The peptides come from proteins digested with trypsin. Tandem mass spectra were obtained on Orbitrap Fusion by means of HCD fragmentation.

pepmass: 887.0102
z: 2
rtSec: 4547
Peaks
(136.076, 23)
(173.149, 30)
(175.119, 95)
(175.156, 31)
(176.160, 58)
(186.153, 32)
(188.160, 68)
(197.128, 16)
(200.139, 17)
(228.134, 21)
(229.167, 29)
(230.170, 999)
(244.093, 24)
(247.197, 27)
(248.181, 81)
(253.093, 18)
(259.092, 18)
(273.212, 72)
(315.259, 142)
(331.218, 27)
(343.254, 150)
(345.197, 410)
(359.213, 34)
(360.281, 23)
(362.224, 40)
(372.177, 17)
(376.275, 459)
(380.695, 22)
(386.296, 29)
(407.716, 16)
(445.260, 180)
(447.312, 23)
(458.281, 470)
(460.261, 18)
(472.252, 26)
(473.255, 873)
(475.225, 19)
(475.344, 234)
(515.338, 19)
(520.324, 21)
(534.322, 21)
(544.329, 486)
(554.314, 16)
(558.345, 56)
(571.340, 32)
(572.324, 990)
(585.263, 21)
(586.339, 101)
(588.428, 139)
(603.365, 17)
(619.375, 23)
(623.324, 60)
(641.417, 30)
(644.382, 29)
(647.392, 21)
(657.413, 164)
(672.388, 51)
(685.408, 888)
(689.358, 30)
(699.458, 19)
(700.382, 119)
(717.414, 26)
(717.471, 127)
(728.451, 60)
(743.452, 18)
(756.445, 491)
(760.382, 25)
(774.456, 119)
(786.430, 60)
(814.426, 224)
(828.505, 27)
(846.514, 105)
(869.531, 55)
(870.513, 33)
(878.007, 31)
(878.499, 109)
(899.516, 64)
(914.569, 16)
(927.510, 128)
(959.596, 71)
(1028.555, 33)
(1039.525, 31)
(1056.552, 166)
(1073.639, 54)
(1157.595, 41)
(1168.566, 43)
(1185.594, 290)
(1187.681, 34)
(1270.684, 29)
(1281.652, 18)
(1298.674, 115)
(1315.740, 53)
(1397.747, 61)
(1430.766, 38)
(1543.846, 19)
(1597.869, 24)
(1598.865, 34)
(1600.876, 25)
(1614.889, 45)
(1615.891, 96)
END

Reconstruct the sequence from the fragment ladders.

Precursor at m/z 887.0102 and 2+, hence neutral mass 1772.006 Da.

Starting from water plus a proton (19.018), the y series reads from the C-terminus:
y1 376.275: +357.257 = K(+229.16)
y2 475.344: +99.069 = V
y3 588.428: +113.084 = L/I
y4 717.471: +129.043 = E
y5 846.514: +129.043 = E
y6 959.596: +113.082 = L/I
y7 1073.639: +114.043 = N
y8 1187.681: +114.042 = N
y9 1315.740: +128.059 = Q
y10 1430.766: +115.026 = D
The gap from the last y ion to the whole peptide (MH+) is 342.25, which corresponds to L/I with the terminal +229.16

In the b series, reading runs from the N-terminus and begins at a proton (1.007):
b1 343.254: +342.247 = L/I with the terminal +229.16
b2 458.281: +115.027 = D
b3 586.339: +128.058 = Q
b4 700.382: +114.043 = N
b5 814.426: +114.044 = N
b6 927.510: +113.084 = L/I
b7 1056.552: +129.042 = E
b8 1185.594: +129.042 = E
b9 1298.674: +113.080 = L/I
b10 1397.747: +99.073 = V
From the last b ion to the whole peptide (MH+ - H2O): 357.26 = K(+229.16)

With a calculated mass of 1772.009 Da, [TMT6plex]-LDQNNLEEIVK[TMT6plex] is the matched peptide. Caveat: nothing in these steps tells L from I.

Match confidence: 99%
Assigned peaks: 230.170: tag ion; 315.259: a1; 343.254: b1; 372.177: internal LEE; 376.275: y1; 458.281: b2; 475.344: y2; 558.345: a3; 586.339: b3; 588.428: y3; 672.388: a4; 699.458: y4-H2O; 700.382: b4; 717.471: y4; 786.430: a5; 814.426: b5; 828.505: y5-H2O; 846.514: y5; 878.007: parent-H2O²⁺; 878.499: parent-NH3²⁺; 899.516: a6; 927.510: b6; 959.596: y6; 1028.555: a7; 1039.525: b7-NH3; 1056.552: b7; 1073.639: y7; 1157.595: a8; 1168.566: b8-NH3; 1185.594: b8; 1187.681: y8; 1270.684: a9; 1281.652: b9-NH3; 1298.674: b9; 1315.740: y9; 1397.747: b10; 1430.766: y10